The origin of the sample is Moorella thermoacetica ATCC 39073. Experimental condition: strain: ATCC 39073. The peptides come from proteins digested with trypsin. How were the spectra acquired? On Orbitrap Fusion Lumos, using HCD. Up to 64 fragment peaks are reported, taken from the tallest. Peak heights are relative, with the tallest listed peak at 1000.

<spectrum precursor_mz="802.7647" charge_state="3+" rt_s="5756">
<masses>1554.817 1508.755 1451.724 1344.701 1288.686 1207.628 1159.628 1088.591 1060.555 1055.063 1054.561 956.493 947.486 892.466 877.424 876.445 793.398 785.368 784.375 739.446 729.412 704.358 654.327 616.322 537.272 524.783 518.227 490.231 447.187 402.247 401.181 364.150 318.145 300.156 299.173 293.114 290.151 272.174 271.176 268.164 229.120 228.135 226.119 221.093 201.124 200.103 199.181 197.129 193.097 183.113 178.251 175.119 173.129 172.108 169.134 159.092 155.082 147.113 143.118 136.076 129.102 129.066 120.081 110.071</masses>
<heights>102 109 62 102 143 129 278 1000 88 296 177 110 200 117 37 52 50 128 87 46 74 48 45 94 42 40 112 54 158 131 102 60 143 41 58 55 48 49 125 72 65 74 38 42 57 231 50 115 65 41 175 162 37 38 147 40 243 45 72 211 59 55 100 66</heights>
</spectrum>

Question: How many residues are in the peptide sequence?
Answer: Peptide length = 24 residues.

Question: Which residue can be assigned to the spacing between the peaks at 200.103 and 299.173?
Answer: The gap is 99.070, which matches valine (V), residue mass 99.068.

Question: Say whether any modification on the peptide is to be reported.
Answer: None to report.

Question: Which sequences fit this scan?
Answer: AGAVPVATANPLHFIATAGELTER - firm

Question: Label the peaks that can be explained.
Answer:
110.071: immonium H
120.081: immonium F
129.066: b2
172.108: a3
175.119: y1
200.103: b3
228.135: int. GAV
268.164: int. AVP
271.176: a4
299.173: b4
300.156: int. GEL
704.358: y6
876.445: y8
947.486: y9
956.493: y18(2+)
1054.561: y20(2+)
1055.063: y20(2+) 13C
1060.555: y10
1159.628: y23-NH3(2+)
1207.628: y11
1344.701: y12
1554.817: y14

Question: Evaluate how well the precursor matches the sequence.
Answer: Theory gives m/z 802.7640; the error is then +0.8 ppm.

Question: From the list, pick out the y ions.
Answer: y1, y6, y8, y9, y10, y11, y12, y14, y18 and y20.

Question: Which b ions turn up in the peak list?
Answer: b2, b3 and b4.